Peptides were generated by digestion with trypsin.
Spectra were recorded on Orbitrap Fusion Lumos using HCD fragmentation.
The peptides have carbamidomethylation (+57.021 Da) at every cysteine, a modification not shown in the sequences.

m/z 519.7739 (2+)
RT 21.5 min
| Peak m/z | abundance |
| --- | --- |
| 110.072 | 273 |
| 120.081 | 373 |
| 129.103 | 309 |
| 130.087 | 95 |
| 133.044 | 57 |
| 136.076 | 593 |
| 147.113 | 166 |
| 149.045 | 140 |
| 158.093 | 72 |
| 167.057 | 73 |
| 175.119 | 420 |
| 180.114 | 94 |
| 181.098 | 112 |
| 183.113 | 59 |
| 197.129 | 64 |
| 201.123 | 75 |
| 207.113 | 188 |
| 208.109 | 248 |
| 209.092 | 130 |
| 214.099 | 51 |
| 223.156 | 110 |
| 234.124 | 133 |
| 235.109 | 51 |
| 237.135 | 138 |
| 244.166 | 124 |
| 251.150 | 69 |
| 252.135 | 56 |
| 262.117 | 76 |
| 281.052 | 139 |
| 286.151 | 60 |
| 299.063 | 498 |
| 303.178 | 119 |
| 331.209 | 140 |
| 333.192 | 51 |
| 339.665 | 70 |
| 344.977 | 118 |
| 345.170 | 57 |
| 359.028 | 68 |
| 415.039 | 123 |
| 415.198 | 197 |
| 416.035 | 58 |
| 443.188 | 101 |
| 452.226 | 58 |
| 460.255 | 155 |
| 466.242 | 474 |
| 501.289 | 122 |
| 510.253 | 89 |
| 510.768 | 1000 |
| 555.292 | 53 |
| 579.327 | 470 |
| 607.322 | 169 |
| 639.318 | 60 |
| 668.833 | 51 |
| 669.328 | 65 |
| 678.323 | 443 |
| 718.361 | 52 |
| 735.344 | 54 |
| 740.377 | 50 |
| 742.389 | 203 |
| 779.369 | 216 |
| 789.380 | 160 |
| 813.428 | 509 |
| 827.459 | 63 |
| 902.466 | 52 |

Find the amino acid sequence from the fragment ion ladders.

Given a precursor m/z of 519.7739 and a charge of 2+, the neutral mass equals 1037.533 Da.

y-ion series, C-terminus onward, starting at 19.018 (water plus a proton):
y1 175.119: +156.101 = R
y2 303.178: +128.059 = Q
y3 466.242: +163.064 = Y
y4 579.327: +113.085 = L/I
y5 742.389: +163.062 = Y
y6 813.428: +71.039 = A
The gap from the last y ion to the whole peptide (MH+) is 225.11, which corresponds to maybe P + Q; order not shown

Together the steps give [gap 225.11]AYLYQR, with each open stretch written as its mass. Leu and Ile weigh the same, so both are written L.

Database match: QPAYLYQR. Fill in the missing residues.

225.11: QP, 225.111 by calculation
Whole peptide: calculated 1037.529 Da, measured 1037.533.

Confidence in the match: very strong
Interpreted peaks: 136.076 (Imm-Y), 158.093 (y1-NH3), 175.119 (y1), 207.113 (internal AY-CO), 208.109 (b2-H2O), 209.092 (b2-NH3), 235.109 (internal AY), 286.151 (y2-NH3), 303.178 (y2), 466.242 (y3), 510.768 (precursor-H2O++), 555.292 (b5-H2O), 579.327 (y4), 718.361 (b6-H2O), 742.389 (y5), 813.428 (y6)